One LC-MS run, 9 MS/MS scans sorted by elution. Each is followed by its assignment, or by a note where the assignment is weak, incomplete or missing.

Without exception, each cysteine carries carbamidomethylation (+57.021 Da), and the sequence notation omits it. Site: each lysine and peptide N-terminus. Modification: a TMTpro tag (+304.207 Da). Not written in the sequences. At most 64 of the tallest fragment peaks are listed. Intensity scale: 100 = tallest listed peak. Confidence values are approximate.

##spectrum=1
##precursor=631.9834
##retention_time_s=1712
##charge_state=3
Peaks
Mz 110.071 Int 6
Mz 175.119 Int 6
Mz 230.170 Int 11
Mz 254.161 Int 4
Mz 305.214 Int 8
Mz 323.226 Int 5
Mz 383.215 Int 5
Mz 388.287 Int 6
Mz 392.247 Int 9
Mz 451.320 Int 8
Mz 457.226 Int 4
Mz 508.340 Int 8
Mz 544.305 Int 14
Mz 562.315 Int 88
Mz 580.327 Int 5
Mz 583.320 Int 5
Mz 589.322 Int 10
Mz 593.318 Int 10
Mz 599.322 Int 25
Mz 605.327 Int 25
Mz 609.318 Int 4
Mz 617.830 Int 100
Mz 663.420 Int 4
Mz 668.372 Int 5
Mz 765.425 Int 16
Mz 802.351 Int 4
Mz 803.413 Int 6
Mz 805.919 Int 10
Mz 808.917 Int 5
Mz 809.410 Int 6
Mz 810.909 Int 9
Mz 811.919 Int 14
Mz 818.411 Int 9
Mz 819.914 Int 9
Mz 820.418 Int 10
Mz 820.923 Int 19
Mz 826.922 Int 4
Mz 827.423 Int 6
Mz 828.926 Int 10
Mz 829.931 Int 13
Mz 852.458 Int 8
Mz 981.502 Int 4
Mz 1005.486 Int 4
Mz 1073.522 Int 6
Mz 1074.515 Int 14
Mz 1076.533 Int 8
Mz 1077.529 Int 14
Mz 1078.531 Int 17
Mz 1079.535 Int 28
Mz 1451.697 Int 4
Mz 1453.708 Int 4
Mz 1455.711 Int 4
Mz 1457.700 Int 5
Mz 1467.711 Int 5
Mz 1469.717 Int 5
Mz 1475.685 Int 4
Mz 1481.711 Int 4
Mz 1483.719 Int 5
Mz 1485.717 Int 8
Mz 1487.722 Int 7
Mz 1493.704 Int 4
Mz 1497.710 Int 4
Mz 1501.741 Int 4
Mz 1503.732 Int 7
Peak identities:
| m/z | ion |
|---|---|
| 451.320 | y1 +K |
| 508.340 | y2 +G |
| 668.372 | y3 +C |
| 765.425 | y4 +P |
| 383.215 | y4 2+ |
| 852.458 | y5 +S |
| 981.502 | y6 +E |
| 617.830 | y8 2+ +PR |
| 392.247 | b1 +S |
| 457.226 | b5 2+ |
| 609.318 | y8-NH3 2+ |
| 562.315 | b3-H3PO4 |
| 599.322 | precursor-H3PO4 3+ |
| 254.161 | int PR |
| 305.214 | intact tag |
Candidates, best first: {"SST[Phospho]PRESPCGK": 0.95}
Mods: phosphorylation on T3
Share of listed intensity explained: 42%

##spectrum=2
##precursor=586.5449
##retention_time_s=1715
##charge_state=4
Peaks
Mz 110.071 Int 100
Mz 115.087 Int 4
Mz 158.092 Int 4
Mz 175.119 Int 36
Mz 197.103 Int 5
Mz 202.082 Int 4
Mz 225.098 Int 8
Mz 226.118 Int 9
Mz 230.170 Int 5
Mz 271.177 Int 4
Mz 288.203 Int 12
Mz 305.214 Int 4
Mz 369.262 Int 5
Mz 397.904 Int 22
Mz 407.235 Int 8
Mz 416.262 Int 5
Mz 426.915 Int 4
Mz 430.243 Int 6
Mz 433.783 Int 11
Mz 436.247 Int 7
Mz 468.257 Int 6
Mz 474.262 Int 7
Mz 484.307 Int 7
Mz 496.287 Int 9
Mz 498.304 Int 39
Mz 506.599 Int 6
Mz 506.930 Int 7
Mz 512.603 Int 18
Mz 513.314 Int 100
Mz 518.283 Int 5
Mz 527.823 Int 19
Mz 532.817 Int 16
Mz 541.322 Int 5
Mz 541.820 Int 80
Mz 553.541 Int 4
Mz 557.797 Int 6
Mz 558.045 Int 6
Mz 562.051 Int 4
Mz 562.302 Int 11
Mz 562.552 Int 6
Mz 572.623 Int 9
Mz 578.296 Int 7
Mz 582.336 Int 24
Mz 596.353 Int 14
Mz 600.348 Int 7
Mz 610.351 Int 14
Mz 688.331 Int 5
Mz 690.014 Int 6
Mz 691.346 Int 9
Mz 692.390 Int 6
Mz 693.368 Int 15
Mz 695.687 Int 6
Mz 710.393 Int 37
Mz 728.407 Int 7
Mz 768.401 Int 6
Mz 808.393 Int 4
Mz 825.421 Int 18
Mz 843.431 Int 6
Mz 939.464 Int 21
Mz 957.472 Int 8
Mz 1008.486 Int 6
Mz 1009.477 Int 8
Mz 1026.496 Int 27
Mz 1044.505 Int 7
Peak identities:
| m/z | ion |
|---|---|
| 175.119 | y1 +R |
| 288.203 | y2 +I |
| 416.262 | y3 +Q |
| 513.314 | y4 +P |
| 369.262 | b1 2+ +K |
| 433.783 | b2 2+ +E |
| 498.304 | b3 2+ +E |
| 541.820 | b4 2+ +S |
| 610.351 | b5 2+ +H |
| 407.235 | b5 3+ |
| 436.247 | b6 3+ +S |
| 474.262 | b7 3+ +N |
| 768.401 | b8 2+ +D |
| 512.603 | b8 3+ |
| 158.092 | y1-NH3 |
| 271.177 | y2-NH3 |
| 496.287 | y4-NH3 |
| 582.336 | y5-H3PO4 |
| 710.393 | y6-H3PO4 |
| 825.421 | y7-H3PO4 |
| 939.464 | y8-H3PO4 |
| 1026.496 | y9-H3PO4 |
| 532.817 | b4-H2O 2+ |
| 562.051 | precursor-H3PO4 4+ |
| 197.103 | int SH-CO |
| 202.082 | int SN |
| 225.098 | int SH |
| 226.118 | int PQ |
| 110.071 | imm H |
| 305.214 | intact tag |
| 562.302 | precursor-H3PO4 4+ M+1 |
| 562.552 | precursor-H3PO4 4+ M+2 |
Candidates, best first: {"KEESHSNDQS[Phospho]PQIR": 0.95}
Mods: phosphorylation on S10
Share of listed intensity explained: 73%
Protein match: Echinoderm microtubule-associated protein-like 4 (EML4, Q9HC35)
Position in protein: 129-142

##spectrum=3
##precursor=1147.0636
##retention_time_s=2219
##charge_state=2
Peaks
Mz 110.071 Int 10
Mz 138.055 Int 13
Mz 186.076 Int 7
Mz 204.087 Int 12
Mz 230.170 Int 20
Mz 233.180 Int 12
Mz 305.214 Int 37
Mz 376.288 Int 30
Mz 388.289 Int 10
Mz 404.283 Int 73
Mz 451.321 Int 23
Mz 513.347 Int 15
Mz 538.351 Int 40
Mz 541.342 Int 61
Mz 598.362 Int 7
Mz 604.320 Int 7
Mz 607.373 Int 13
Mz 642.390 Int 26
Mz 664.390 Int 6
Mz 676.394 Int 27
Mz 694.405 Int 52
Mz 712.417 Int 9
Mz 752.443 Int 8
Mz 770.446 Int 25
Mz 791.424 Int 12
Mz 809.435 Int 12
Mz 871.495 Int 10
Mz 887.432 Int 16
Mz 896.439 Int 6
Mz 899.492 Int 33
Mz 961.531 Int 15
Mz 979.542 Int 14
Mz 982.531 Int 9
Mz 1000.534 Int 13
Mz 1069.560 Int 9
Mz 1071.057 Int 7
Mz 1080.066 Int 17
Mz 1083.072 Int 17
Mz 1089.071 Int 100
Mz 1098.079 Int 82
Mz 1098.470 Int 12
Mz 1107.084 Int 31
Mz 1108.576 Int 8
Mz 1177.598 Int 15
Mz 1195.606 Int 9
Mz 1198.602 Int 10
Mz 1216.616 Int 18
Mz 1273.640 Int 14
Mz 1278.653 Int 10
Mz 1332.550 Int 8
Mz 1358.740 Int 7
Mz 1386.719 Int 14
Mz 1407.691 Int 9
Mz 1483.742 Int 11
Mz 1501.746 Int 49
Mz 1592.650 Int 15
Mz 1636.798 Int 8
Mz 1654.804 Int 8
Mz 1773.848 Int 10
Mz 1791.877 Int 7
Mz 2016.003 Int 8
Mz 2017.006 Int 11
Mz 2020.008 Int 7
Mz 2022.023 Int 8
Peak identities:
| m/z | ion |
|---|---|
| 451.321 | y1 +K |
| 538.351 | y2 +S |
| 404.283 | b1 +V |
| 541.342 | b2 +H |
| 642.390 | b3 +T |
| 770.446 | b4 +Q |
| 899.492 | b5 +E |
| 1000.534 | b6 +T |
| 1216.616 | b8 +SE |
| 1273.640 | b9 +G |
| 1386.719 | b10 +L |
| 1501.746 | b11 +D |
| 607.373 | y3-H3PO4 |
| 694.405 | y4-H3PO4 |
| 809.435 | y5-H3PO4 |
| 979.542 | y7-H3PO4 |
| 1108.576 | y8-H3PO4 |
| 1195.606 | y9-H3PO4 |
| 1654.804 | y13-H3PO4 |
| 1791.877 | y14-H3PO4 |
| 896.439 | y14-H3PO4 2+ |
| 752.443 | b4-H2O |
| 982.531 | b6-H2O |
| 1069.560 | b7-H2O |
| 1198.602 | b8-H2O |
| 1483.742 | b11-H2O |
| 376.288 | a1 |
| 513.347 | a2 |
| 871.495 | a5 |
| 1098.079 | precursor-H3PO4 2+ |
| 110.071 | imm H |
| 305.214 | intact tag |
Candidates, best first: {"VHTQETSEGLDSS[Phospho]SK": 0.98}
Mods: phosphorylation on S13
Share of listed intensity explained: 61%
Protein match: Glutathione S-transferase C-terminal domain-containing protein (GSTCD, Q8NEC7)
Position in protein: 221-235

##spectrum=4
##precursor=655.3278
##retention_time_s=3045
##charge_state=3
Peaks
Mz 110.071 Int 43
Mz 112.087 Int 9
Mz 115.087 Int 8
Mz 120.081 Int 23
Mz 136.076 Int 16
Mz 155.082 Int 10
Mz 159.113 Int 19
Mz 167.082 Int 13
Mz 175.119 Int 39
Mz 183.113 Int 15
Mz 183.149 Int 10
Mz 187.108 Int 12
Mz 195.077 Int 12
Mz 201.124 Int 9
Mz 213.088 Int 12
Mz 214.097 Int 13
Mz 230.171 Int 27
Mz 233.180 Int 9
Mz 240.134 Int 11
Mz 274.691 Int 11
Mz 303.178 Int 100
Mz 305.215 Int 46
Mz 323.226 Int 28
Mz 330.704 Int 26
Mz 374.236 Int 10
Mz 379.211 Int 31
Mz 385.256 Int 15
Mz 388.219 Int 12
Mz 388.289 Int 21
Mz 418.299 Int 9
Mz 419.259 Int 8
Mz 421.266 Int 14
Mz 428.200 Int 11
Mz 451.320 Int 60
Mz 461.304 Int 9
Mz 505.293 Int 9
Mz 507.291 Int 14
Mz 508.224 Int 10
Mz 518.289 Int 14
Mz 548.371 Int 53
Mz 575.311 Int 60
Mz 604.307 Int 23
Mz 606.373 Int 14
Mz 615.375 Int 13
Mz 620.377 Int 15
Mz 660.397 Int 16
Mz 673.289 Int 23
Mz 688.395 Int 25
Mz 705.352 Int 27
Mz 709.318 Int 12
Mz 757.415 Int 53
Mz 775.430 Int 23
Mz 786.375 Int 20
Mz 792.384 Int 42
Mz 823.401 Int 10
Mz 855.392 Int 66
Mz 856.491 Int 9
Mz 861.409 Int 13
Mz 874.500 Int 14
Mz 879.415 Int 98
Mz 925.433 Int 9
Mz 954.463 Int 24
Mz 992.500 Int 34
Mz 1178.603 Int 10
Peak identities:
| m/z | ion |
|---|---|
| 175.119 | y1 +R |
| 303.178 | y2 +Q |
| 604.307 | y5 +SVD |
| 705.352 | y6 +T |
| 792.384 | y7 +S |
| 879.415 | y8 +S |
| 992.500 | y9 +I |
| 1178.603 | y11 +SV |
| 673.289 | b4 |
| 786.375 | b5 +I |
| 861.409 | y8-H2O |
| 518.289 | b3-H3PO4 |
| 575.311 | b4-H3PO4 |
| 688.395 | b5-H3PO4 |
| 775.430 | b6-H3PO4 |
| 855.392 | b6-H2O |
| 874.500 | b7-H3PO4 |
| 954.463 | b7-H2O |
| 159.113 | int SV-CO |
| 183.113 | int IS-H2O |
| 187.108 | int SV |
| 201.124 | int IS |
| 112.087 | imm R-NH3 |
| 305.215 | intact tag |
Candidates, best first: {"SGS[Phospho]GISVISSTSVDQR": 0.60, "S[Phospho]GSGISVISSTSVDQR": 0.40}
The fragments leave the site open.
Protein match: Intersectin-1 (ITSN1, Q15811)
Position in protein: 313-328

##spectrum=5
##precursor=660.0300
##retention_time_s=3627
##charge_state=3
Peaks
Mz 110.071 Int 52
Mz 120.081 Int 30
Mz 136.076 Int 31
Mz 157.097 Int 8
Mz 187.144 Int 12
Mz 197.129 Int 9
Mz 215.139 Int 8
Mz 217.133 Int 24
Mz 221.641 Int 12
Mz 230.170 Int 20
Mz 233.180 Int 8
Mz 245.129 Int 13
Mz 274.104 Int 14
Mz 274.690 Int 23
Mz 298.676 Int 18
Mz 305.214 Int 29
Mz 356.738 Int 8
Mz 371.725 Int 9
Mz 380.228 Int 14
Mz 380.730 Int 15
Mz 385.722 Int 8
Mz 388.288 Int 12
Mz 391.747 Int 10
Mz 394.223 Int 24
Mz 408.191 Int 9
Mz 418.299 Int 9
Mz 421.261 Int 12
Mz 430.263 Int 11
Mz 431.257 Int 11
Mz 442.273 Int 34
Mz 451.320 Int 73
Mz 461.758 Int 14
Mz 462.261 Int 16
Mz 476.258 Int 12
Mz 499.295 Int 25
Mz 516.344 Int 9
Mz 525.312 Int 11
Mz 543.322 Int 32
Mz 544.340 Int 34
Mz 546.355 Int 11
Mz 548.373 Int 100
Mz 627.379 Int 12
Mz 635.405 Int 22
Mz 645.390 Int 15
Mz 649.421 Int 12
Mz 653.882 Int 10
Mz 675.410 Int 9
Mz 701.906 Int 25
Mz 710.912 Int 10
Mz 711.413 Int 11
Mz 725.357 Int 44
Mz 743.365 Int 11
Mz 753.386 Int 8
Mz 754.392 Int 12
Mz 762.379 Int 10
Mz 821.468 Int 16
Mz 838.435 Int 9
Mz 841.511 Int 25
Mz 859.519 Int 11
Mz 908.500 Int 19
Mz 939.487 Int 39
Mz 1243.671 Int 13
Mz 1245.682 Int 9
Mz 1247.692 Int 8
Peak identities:
| m/z | ion |
|---|---|
| 451.320 | y1 +K |
| 548.373 | y2 +P |
| 274.690 | y2 2+ |
| 635.405 | y3 +S |
| 821.468 | y5 +GE |
| 908.500 | y6 +S |
| 743.365 | b4 |
| 431.257 | b2-H3PO4 |
| 544.340 | b3-H3PO4 |
| 645.390 | b4-H3PO4 |
| 725.357 | b4-H2O |
| 838.435 | b5-H2O |
| 859.519 | b6-H3PO4 |
| 939.487 | b6-H2O |
| 274.104 | int SGE |
| 305.214 | intact tag |
Candidates, best first: {"GS[Phospho]LTLTISGESPK": 0.99}
Mods: phosphorylation on S2
Share of listed intensity explained: 39%
Protein match: Protein FAM83H (FAM83H, Q6ZRV2)
Position in protein: 935-947

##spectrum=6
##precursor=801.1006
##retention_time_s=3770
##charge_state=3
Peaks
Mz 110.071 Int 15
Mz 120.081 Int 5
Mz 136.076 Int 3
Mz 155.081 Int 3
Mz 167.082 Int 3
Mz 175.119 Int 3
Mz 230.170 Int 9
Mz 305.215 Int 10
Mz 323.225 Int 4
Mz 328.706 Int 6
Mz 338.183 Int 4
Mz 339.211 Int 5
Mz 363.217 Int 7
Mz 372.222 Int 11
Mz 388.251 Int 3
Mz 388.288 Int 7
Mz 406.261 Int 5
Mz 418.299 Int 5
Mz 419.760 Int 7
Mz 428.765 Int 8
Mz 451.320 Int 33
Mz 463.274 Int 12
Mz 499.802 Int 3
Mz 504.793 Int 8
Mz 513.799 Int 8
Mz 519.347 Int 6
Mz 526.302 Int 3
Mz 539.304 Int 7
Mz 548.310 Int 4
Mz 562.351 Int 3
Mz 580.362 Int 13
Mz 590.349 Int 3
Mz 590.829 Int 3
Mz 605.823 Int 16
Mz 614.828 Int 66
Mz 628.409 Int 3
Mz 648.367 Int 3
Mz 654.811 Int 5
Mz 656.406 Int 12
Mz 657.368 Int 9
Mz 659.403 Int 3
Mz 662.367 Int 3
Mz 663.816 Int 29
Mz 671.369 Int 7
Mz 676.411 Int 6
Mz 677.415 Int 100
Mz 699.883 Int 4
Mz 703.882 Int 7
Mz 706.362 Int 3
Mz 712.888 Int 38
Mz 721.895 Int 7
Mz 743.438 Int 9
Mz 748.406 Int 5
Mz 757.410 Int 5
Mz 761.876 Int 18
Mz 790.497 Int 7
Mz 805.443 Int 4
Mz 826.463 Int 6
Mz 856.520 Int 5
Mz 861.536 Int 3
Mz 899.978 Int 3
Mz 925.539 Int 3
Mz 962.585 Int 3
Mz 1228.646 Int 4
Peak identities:
| m/z | ion |
|---|---|
| 451.320 | y1 +K |
| 580.362 | y2 +E |
| 677.415 | y3 +P |
| 339.211 | y3 2+ |
| 790.497 | y4 +I |
| 861.536 | y5 +A |
| 962.585 | y6 +T |
| 418.299 | b1 +L |
| 519.347 | b2 +T |
| 656.406 | b3 +H |
| 328.706 | b3 2+ |
| 743.438 | b4 +S |
| 372.222 | b4 2+ |
| 856.520 | b5 +L |
| 428.765 | b5 2+ |
| 663.816 | b9 2+ |
| 562.351 | y2-H2O |
| 659.403 | y3-H2O |
| 363.217 | b4-H2O 2+ |
| 419.760 | b5-H2O 2+ |
| 925.539 | b6-H3PO4 |
| 463.274 | b6-H3PO4 2+ |
| 513.799 | b7-H3PO4 2+ |
| 1228.646 | b9-H3PO4 |
| 614.828 | b9-H3PO4 2+ |
| 654.811 | b9-H2O 2+ |
| 671.369 | b10-H3PO4 2+ |
| 721.895 | b11-H3PO4 2+ |
| 761.876 | b11-H2O 2+ |
| 757.410 | b12-H3PO4 2+ |
| 628.409 | a3 |
| 338.183 | int HSL |
| 110.071 | imm H |
| 305.215 | intact tag |
Candidates, best first: {"LTHSLS[Phospho]TSDITAIPEK": 0.95}
Mods: phosphorylation on S6
Share of listed intensity explained: 71%
Protein match: Protein Mdm4 (MDM4, O15151)
Position in protein: 337-352

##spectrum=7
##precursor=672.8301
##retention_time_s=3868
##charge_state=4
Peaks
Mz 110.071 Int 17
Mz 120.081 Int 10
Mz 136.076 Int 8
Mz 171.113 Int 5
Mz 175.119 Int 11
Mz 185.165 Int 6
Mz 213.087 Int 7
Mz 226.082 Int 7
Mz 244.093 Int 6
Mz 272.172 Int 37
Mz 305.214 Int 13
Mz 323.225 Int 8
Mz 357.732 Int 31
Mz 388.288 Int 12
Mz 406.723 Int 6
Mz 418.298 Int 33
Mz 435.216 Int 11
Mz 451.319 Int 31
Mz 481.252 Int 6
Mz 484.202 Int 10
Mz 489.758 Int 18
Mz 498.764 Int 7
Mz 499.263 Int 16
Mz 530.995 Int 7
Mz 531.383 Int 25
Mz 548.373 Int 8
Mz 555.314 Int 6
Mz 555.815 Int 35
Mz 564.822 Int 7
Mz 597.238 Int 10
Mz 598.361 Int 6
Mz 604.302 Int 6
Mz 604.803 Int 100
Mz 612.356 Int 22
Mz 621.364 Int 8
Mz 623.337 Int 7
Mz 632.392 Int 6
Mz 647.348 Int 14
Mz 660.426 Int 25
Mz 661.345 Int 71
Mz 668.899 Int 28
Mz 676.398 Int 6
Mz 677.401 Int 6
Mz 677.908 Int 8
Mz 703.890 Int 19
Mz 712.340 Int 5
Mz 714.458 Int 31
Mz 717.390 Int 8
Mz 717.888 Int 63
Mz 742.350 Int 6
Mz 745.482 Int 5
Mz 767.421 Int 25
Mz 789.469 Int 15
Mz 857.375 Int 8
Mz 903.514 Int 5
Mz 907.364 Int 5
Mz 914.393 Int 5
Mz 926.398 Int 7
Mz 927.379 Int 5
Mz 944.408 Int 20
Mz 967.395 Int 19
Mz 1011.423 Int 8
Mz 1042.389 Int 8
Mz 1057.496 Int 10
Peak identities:
| m/z | ion |
|---|---|
| 175.119 | y1 +R |
| 272.172 | y2 +P |
| 597.238 | y5 +ASS[Phospho] |
| 1042.389 | y9 |
| 406.723 | b4 2+ |
| 498.764 | b6 2+ +PS |
| 604.803 | b8 2+ +PD |
| 661.345 | b9 2+ +I |
| 717.888 | b10 2+ +I |
| 767.421 | b11 2+ +V |
| 499.263 | y5-H3PO4 |
| 742.350 | y7-H3PO4 |
| 857.375 | y8-H3PO4 |
| 944.408 | y9-H3PO4 |
| 1057.496 | y10-H3PO4 |
| 714.458 | b4-H3PO4 |
| 357.732 | b4-H3PO4 2+ |
| 489.758 | b6-H2O 2+ |
| 555.815 | b8-H3PO4 2+ |
| 612.356 | b9-H3PO4 2+ |
| 668.899 | b10-H3PO4 2+ |
| 213.087 | int PD |
| 226.082 | int NE-H2O |
| 244.093 | int NE |
| 623.337 | int PSPDII |
| 305.214 | intact tag |
Candidates, best first: {"GRLT[Phospho]PSPDIIVLSDNEASS[Phospho]PR": 0.90, "GRLT[Phospho]PSPDIIVLSDNEAS[Phospho]SPR": 0.10}
The fragments leave the site open.
Mods: phosphorylation on T4 and phosphorylation on S19
Share of listed intensity explained: 60%
Protein match: Transcriptional repressor p66-beta (GATAD2B, Q8WXI9)
Position in protein: 117-137

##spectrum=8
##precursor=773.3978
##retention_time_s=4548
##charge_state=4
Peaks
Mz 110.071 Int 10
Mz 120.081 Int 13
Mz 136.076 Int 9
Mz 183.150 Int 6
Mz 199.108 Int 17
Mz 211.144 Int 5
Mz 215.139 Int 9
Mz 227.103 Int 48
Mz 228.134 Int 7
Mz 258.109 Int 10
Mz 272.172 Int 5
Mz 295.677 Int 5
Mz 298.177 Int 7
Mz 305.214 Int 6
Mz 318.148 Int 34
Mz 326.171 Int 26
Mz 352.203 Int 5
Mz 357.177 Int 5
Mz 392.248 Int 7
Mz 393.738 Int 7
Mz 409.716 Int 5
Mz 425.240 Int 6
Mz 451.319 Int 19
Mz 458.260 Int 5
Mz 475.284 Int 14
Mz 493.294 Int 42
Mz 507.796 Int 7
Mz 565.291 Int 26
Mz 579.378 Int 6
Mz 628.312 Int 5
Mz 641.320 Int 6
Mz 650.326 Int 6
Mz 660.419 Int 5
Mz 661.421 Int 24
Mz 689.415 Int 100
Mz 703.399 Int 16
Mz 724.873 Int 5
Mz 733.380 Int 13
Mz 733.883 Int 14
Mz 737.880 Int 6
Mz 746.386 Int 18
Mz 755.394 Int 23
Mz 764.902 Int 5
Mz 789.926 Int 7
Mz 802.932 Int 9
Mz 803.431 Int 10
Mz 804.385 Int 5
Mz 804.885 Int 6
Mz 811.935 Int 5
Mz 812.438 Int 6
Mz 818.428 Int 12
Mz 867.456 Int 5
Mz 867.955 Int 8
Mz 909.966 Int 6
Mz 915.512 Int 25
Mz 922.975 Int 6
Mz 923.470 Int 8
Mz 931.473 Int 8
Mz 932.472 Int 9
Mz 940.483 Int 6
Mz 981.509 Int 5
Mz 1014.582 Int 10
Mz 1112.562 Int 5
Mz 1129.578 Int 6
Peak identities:
| m/z | ion |
|---|---|
| 272.172 | y2 +PR |
| 703.399 | y5 +FRQ |
| 352.203 | y5 2+ |
| 818.428 | y6 +D |
| 409.716 | y6 2+ |
| 1129.578 | y9 +PVD |
| 565.291 | y9 2+ |
| 804.385 | y13 2+ |
| 392.248 | b1 +S |
| 493.294 | b2 +T |
| 689.415 | b4 +PV |
| 915.512 | b6 +PE |
| 1014.582 | b7 +V |
| 1112.562 | y9-NH3 |
| 650.326 | y11-H3PO4 2+ |
| 755.394 | y13-H3PO4 2+ |
| 811.935 | y14-H3PO4 2+ |
| 940.483 | y16-H3PO4 2+ |
| 475.284 | b2-H2O |
| 661.421 | a4 |
| 183.150 | int LP-CO |
| 199.108 | int TP |
| 211.144 | int LP |
| 215.139 | int LT |
| 227.103 | int PE |
| 228.134 | int VQ |
| 258.109 | int QE |
| 298.177 | int TPV |
| 326.171 | int VPE |
| 357.177 | int VQE |
| 425.240 | int VPEV |
| 120.081 | imm F |
| 305.214 | intact tag |
| 804.885 | y13 2+ M+1 |
| 812.438 | y14-H3PO4 2+ M+1 |
Candidates, best first: {"STPVPEVVQELPLTS[Phospho]PVDDFRQPR": 0.80, "STPVPEVVQELPLT[Phospho]SPVDDFRQPR": 0.10}
The fragments leave the site open.
Protein match: Occludin (OCLN, Q16625)
Position in protein: 344-367

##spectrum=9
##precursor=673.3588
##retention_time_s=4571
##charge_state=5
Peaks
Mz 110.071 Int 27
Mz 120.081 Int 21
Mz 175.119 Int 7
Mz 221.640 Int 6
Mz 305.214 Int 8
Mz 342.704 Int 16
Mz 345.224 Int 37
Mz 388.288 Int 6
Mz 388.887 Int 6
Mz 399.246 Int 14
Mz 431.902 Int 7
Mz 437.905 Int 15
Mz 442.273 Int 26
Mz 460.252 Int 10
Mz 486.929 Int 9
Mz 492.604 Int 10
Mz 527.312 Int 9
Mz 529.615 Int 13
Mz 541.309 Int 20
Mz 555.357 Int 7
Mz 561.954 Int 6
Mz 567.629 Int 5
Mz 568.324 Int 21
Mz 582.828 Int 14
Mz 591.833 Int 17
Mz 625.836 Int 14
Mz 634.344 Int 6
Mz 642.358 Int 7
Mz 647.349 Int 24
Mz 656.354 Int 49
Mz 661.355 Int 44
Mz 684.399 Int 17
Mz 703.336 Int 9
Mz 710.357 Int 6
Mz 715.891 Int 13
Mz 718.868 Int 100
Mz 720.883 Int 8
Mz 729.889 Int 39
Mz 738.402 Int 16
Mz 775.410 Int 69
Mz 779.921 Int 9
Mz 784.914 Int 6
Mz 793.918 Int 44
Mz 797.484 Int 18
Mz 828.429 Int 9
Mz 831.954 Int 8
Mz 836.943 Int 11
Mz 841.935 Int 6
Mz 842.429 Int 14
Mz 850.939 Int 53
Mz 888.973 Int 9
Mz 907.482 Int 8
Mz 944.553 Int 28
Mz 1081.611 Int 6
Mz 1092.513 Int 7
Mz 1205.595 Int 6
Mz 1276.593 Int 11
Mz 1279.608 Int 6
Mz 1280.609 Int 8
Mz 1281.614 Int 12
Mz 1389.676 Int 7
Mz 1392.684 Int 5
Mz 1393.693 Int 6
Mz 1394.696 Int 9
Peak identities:
| m/z | ion |
|---|---|
| 175.119 | y1 +R |
| 345.224 | y3 +LG |
| 460.252 | y4 +D |
| 703.336 | y6 +NE |
| 568.324 | y7 2+ +K |
| 625.836 | y8 2+ +D |
| 661.355 | y9 2+ +A |
| 718.868 | y10 2+ +D |
| 775.410 | y11 2+ +L |
| 831.954 | y12 2+ +L |
| 888.973 | y13 2+ +N |
| 442.273 | b1 +H |
| 221.640 | b1 2+ |
| 555.357 | b2 +L |
| 684.399 | b3 +E |
| 342.704 | b3 2+ |
| 797.484 | b4 +I |
| 399.246 | b4 2+ |
| 944.553 | b5 +F |
| 1081.611 | b6 +H |
| 541.309 | b6 2+ |
| 591.833 | b7 2+ +T |
| 656.354 | b8 2+ +E |
| 437.905 | b8 3+ |
| 729.889 | b9 2+ +F |
| 486.929 | b9 3+ |
| 793.918 | b10 2+ +Q |
| 529.615 | b10 3+ |
| 850.939 | b11 2+ +N |
| 567.629 | b11 3+ |
| 907.482 | b12 2+ +L |
| 710.357 | y10-NH3 2+ |
| 582.828 | b7-H2O 2+ |
| 647.349 | b8-H2O 2+ |
| 720.883 | b9-H2O 2+ |
| 784.914 | b10-H2O 2+ |
| 841.935 | b11-H2O 2+ |
| 842.429 | b11-NH3 2+ |
| 110.071 | imm H |
| 120.081 | imm F |
| 305.214 | intact tag |
Candidates, best first: {"HLEIFHTEFQNLLDADKNEDLGR": 0.99}
Mods: only the fixed ones
Share of listed intensity explained: 82%
Protein match: Cullin-1 (CUL1, Q13616)
Position in protein: 299-321

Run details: Sample species: Homo sapiens. Recorded for this sample: strain: HEC-50B; material: cells; time: 12 days culture; extract: phosphopeptides (Fe-NTA enrichment); mixed conditions: wild type and MAPK14 knockout, 2D monolayer and 3D spheroid; fraction: 2. Cleaved with trypsin. MS/MS on Orbitrap Exploris 480, fragmentation by HCD.